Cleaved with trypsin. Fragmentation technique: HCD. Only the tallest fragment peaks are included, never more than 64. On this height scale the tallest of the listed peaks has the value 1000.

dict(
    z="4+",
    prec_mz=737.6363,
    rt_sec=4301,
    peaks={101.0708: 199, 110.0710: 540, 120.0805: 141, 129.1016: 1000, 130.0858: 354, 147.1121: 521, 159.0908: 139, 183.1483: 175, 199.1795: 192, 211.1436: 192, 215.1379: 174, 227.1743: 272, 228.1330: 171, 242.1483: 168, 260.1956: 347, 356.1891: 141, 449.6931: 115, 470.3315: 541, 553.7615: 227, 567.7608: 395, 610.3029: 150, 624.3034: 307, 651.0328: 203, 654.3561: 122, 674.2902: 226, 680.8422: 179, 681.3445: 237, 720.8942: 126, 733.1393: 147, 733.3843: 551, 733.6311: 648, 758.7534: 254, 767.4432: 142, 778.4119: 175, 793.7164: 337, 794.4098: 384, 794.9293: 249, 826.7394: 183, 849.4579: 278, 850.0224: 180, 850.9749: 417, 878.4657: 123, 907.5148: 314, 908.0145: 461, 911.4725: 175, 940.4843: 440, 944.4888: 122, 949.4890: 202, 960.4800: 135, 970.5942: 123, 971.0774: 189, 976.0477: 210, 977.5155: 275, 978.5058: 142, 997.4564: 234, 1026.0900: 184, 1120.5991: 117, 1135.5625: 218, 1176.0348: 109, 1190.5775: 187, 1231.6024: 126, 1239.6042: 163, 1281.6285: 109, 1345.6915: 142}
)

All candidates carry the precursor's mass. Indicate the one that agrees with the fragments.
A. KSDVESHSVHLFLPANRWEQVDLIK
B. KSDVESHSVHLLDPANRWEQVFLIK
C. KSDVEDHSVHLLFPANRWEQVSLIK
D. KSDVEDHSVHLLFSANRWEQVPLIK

Option D: KSDVEDHSVHLLFSANRWEQVPLIK. Count of matched b and y ions: 6 for A, 6 for B, 16 for C and 20 for D.

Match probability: 99%
Annotated peaks: y1 +K at 147.1121, y2 +I at 260.1956, y4 +PL at 470.3315, y12++ at 720.8942, y14++ +LF at 850.9749, y15++ +L at 907.5148, y16++ +H at 976.0477, y16+++ at 651.0328, y19+++ +HSV at 758.7534, y23+++ at 911.4725, y24+++ +S at 940.4843, b6 at 674.2902, b8++ +HS at 449.6931, b9 +V at 997.4564, b10++ +H at 567.7608, b11++ +L at 624.3034, b12++ +L at 680.8422, b20+++ at 793.7164, b21++ +V at 1239.6042, b21+++ at 826.7394, y1-H2O at 129.1016, y1-NH3 at 130.0858, prec-H2O++++ at 733.1393, prec-NH3++++ at 733.3843, PL-CO internal at 183.1483, LL-CO internal at 199.1795, PL internal at 211.1436, LL internal at 227.1743, QV internal at 228.1330, imm. Q at 101.0708, imm. H at 110.0710, imm. F at 120.0805, imm. W at 159.0908, b12++ isotope at 681.3445, prec-NH3++++ isotope at 733.6311, y15++ isotope at 908.0145